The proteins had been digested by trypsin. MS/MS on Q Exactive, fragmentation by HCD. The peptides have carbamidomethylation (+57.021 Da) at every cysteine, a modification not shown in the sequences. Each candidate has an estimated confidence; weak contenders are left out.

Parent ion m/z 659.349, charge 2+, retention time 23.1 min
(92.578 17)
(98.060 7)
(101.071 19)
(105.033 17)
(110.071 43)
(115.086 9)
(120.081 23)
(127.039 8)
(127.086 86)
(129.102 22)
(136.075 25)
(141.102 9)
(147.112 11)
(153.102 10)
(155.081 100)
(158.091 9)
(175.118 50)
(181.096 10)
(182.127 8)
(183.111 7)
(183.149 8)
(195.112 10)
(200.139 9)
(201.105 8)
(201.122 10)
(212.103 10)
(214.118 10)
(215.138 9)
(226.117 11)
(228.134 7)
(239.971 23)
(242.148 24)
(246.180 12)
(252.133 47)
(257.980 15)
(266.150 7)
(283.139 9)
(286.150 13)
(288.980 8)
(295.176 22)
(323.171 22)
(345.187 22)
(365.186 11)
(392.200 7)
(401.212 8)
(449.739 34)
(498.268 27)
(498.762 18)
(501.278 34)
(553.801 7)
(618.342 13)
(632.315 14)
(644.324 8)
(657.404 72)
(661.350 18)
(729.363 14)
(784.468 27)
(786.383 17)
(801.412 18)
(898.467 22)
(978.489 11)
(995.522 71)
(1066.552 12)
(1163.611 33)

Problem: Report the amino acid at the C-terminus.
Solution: Residue: arginine (R).

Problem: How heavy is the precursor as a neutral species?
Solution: 1316.683 Da, which is the difference m/z − 1.00728 multiplied by 2.

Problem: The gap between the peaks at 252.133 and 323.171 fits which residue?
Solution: Observed difference: 71.038. Matching residue: alanine (A). Residue mass: 71.037.

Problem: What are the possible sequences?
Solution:
1) GPPAPPPNLTSNR - 0.99

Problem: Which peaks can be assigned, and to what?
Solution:
175.12 → y1
801.41 → y7
401.21 → y7 2+
898.47 → y8
449.74 → y8 2+
995.52 → y9
498.27 → y9 2+
1066.55 → y10
1163.61 → y11
155.08 → b2
252.13 → b3
323.17 → b4
158.09 → y1-NH3
978.49 → y9-NH3
127.09 → a2
295.18 → a4
195.11 → internal PP
200.14 → internal NL-CO
212.10 → internal PN
215.14 → internal LT
228.13 → internal NL
266.15 → internal PPA

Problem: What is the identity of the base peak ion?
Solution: m/z 155.081: b2, the first 2 residues (GP), charge 1+.

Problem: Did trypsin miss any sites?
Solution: Zero missed sites.

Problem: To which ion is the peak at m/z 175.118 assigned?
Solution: Peak m/z 175.118 -> y1: the last residue (R), charge 1+.

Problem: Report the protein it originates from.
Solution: Vesicle-associated membrane protein 2 (VAMP2, P63027), residues 18 to 30.